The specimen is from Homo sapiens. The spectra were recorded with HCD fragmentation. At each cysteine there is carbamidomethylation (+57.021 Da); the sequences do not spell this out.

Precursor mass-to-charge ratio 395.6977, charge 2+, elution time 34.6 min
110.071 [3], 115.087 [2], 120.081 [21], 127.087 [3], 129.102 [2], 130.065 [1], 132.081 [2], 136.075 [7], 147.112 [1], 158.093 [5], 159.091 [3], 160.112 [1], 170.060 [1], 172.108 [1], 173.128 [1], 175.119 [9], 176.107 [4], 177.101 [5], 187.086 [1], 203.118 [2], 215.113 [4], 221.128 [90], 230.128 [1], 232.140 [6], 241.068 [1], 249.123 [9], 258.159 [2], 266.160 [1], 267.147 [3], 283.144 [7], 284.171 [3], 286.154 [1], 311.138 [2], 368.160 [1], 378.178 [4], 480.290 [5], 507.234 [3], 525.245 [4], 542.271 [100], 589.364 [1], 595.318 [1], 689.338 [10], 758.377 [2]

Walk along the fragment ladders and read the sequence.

A precursor at m/z 395.6977 with charge 2+ means a neutral mass of 789.381 Da.

y-ion series, C-terminus onward, starting at 19.018 (water plus a proton):
y1 175.119: +156.101 = R
y2 232.140: +57.021 = G
y4 542.271: +310.131 = a gap that fits F + Y (order open)
y5 689.338: +147.067 = F
From the final y ion to the whole peptide (MH+): 101.05 = T

Sequence with mass gaps: TF[310.131 Da]GR.

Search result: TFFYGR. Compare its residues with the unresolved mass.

310.131 = FY (calculated 310.132)
Total: 789.381 Da calculated, 789.381 Da from the precursor.

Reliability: strong, 85%
Assignments:
175.12 → y1
232.14 → y2
542.27 → y4
689.34 → y5
249.12 → b2
158.09 → y1-NH3
215.11 → y2-NH3
525.25 → y4-NH3
378.18 → b3-H2O
221.13 → a2
283.14 → internal-FY-CO
311.14 → internal-FY
368.16 → internal-FYG
120.08 → imm. F
136.08 → imm. Y